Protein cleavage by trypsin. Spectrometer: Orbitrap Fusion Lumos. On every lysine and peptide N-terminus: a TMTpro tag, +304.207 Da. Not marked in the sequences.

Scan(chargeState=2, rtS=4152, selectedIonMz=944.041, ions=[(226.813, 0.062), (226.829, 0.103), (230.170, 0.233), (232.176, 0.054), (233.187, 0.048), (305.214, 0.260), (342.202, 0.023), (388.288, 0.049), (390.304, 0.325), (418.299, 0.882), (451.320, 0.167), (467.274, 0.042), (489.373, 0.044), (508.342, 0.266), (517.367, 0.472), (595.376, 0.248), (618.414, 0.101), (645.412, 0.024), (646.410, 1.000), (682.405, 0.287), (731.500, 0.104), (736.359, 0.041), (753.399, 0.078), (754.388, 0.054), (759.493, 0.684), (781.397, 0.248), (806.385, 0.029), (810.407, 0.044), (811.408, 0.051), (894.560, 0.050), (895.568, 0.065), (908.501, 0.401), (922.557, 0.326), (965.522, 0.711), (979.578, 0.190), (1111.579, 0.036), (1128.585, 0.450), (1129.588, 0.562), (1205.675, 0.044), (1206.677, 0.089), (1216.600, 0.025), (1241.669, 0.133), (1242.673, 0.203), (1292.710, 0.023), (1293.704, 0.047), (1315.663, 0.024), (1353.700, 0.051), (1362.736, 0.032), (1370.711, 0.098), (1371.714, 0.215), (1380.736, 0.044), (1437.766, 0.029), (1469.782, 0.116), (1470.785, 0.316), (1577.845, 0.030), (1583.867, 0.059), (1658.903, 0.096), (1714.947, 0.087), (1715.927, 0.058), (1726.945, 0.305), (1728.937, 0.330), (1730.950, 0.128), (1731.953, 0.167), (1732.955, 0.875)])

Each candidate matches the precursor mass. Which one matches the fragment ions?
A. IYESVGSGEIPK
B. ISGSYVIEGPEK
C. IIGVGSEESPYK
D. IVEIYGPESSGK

The answer is IVEIYGPESSGK, option D.

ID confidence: high, 99%
Matched peaks:
* 646.410 = b3
* 418.299 = b1
* 965.522 = y7
* 759.493 = b4
* 1129.588 = y8 iso1
* 517.367 = b2
* 1128.585 = y8
* 908.501 = y6
* 922.557 = b5
* 390.304 = a1
* 682.405 = y4
* 508.342 = y2
* 305.214 = whole tag
* 595.376 = y3
* 1242.673 = y9 iso1
* 979.578 = b6
* 451.320 = y1
* 1241.669 = y9
* 1469.782 = y11
* 731.500 = a4
* 618.414 = a3
* 1370.711 = y10
* 894.560 = a5
* 1205.675 = b8
* 489.373 = a2
* 1292.710 = b9
* 342.202 = internal-VEI